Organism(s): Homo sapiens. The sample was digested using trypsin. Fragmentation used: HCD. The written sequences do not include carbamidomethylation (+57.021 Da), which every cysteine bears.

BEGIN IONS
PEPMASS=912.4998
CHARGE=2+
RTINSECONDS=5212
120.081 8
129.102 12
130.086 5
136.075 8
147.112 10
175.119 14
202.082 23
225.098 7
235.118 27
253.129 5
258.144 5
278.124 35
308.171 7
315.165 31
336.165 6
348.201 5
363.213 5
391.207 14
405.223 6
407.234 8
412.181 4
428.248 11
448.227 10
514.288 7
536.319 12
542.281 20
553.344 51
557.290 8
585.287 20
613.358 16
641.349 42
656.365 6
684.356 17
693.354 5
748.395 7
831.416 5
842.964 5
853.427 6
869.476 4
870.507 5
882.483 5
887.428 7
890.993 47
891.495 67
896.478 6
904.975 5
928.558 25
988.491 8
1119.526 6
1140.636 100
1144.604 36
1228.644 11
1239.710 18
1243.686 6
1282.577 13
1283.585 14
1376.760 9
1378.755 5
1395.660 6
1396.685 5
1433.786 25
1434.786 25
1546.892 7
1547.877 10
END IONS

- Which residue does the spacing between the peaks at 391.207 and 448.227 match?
  The separation is 57.020, consistent with glycine (G) at residue mass 57.021.

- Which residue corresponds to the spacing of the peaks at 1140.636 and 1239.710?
  The step is 99.074; valine (V) has residue mass 99.068 and matches it.

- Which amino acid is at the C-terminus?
  The residue is arginine (R).

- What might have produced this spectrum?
  [Carbamyl]-PHLGHVPDYLVPPALR - secure, 99%

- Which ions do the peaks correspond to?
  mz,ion
136.075,Imm-Y
175.119,y1
278.124,b2
308.171,internal HLG
363.213,a3
391.207,b3
448.227,b4
536.319,y5-NH3
553.344,y5
557.290,a5
585.287,b5
656.365,a6
684.356,b6
928.558,y8
1140.636,y10
1239.710,y11
1376.760,y12
1433.786,y13
1434.786,y13 13C

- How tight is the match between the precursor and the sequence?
  Since the calculated m/z is 912.4994, the error works out to +0.4 ppm.

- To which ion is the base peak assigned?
  At m/z 1140.636 the ion is y10, which denotes the last 10 residues (PDYLVPPALR), charge 1+.

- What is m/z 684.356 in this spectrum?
  What appears at m/z 684.356 is b6, namely the first 6 residues (PHLGHV), charge 1+.